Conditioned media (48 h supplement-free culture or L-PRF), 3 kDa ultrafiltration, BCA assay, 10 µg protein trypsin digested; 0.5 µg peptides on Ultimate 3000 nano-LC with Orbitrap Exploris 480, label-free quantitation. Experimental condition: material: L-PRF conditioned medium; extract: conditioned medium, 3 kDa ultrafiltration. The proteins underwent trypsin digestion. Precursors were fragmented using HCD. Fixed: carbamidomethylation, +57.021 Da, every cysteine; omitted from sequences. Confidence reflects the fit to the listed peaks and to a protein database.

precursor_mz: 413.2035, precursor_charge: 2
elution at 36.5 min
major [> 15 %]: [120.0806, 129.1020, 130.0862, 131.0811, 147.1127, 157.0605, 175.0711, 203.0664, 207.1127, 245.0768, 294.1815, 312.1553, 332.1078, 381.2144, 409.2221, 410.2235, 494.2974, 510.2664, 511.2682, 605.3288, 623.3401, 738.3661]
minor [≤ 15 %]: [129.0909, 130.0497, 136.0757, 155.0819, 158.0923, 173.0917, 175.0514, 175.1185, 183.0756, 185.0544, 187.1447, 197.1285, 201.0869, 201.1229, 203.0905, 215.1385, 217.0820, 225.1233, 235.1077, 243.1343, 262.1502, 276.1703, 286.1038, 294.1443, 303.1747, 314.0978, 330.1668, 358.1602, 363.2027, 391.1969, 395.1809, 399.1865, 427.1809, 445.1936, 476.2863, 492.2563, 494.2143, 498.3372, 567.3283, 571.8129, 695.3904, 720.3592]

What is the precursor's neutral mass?
With 1.00728 as the proton mass, (m/z − 1.00728) × 2 = 824.392 Da.

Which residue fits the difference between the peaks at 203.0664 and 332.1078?
Taking the difference yields 129.0414, in agreement with glutamate (E), residue mass 129.0426.

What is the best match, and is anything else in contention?
  SDELSFK (very high)

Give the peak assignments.
147.11  y_1
294.18  y_2
381.21  y_3
494.30  y_4
623.34  y_5
738.37  y_6
203.07  b_2
332.11  b_3
445.19  b_4
129.10  y_1-H2O
130.09  y_1-NH3
276.17  y_2-H2O
363.20  y_3-H2O
476.29  y_4-H2O
605.33  y_5-H2O
720.36  y_6-H2O
185.05  b_2-H2O
314.10  b_3-H2O
427.18  b_4-H2O
175.07  a_2
201.12  internal-LS
207.11  internal-SF-CO
215.14  internal-EL-CO
217.08  internal-DE-CO
225.12  internal-EL-H2O
235.11  internal-SF
243.13  internal-EL
245.08  internal-DE
312.16  internal-ELS-H2O
330.17  internal-ELS
358.16  internal-DEL
120.08  Imm-F

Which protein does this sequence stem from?
Src kinase-associated phosphoprotein 2 (SKAP2, O75563), residues 313 to 319.

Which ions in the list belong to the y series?
y1, y2, y3, y4, y5 and y6.